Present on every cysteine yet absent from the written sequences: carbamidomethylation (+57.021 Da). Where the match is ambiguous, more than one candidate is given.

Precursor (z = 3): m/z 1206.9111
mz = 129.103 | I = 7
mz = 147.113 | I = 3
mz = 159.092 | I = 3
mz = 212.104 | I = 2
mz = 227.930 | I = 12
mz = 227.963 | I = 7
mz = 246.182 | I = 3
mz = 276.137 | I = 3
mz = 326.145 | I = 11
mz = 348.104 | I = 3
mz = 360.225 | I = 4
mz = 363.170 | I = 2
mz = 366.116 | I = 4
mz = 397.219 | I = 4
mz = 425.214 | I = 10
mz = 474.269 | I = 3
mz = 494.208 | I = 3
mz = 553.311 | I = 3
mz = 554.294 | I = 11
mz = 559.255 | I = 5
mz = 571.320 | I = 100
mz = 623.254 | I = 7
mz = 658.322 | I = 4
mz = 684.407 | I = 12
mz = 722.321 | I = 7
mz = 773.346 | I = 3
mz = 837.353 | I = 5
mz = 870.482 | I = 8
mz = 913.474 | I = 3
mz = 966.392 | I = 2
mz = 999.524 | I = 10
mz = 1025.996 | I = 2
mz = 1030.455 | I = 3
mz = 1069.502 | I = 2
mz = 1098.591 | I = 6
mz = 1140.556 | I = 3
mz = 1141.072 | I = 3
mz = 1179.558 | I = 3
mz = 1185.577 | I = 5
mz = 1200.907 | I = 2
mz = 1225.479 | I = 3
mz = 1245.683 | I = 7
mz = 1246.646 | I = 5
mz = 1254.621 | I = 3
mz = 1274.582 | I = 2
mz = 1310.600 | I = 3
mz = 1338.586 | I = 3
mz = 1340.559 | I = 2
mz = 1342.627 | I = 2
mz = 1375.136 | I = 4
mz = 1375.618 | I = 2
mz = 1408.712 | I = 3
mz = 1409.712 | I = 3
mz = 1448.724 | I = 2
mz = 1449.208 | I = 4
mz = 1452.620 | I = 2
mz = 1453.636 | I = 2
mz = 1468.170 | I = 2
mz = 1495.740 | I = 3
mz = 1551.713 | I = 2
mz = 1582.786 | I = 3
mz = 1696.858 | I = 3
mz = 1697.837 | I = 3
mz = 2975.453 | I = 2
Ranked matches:
  MSM(ox)KEVDEQMLNVQNKN(deam)SSYFVEWIPNNVK (confidence 50%)
  MSM(ox)KEVDEQMLNVQN(deam)KNSSYFVEWIPNNVK (confidence 15%)
  M(ox)SMKEVDEQMLNVQ(deam)NKNSSYFVEWIPNNVK (confidence 10%)
  MSM(ox)KEVDEQMLNVQ(deam)NKNSSYFVEWIPNNVK (confidence 10%)
Localization is not certain.
Observed mass: 3617.711 Da
Fragment annotation for the first candidate:
571.320  y5
684.407  y6
326.145  int. PNN
554.294  y5-NH3
425.214  int. PNNV
999.524  y8
870.482  y7
722.321  b6
129.103  y1-H2O
623.254  b5
1245.683  y10
1098.591  y9
837.353  b7
1185.577  precursor-CH4SO³⁺
559.255  b5-CH4SO
360.225  y3
366.116  b3
1375.136  b23²⁺
1449.208  y24²⁺
658.322  b6-CH4SO
494.208  b4
1495.740  y12
1338.586  b11
1225.479  b10
1141.072  y19²⁺
276.137  int. M(ox)K
1409.712  y11+i
246.182  y2
147.113  y1
474.269  y4
1030.455  b9-CH4SO
913.474  y15²⁺
1408.712  y11
1697.837  y14
1582.786  y13
159.092  imm W
348.104  b3-H2O
1254.621  y21-NH3²⁺
1310.600  b22²⁺
212.104  int. PN
363.170  int. SM(ox)K
1551.713  b13
1200.907  precursor-H2O³⁺
1025.996  y17-NH3²⁺
966.392  b8
1452.620  b12
1468.170  b24²⁺
1274.582  b11-CH4SO

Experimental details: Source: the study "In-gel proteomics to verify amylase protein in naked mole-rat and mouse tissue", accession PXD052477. The study's record names Mus musculus and Heterocephalus glaber. The sample: extract: in-gel tryptic digest. Protease: trypsin. Which instrument and fragmentation? Orbitrap Exploris 480 and HCD.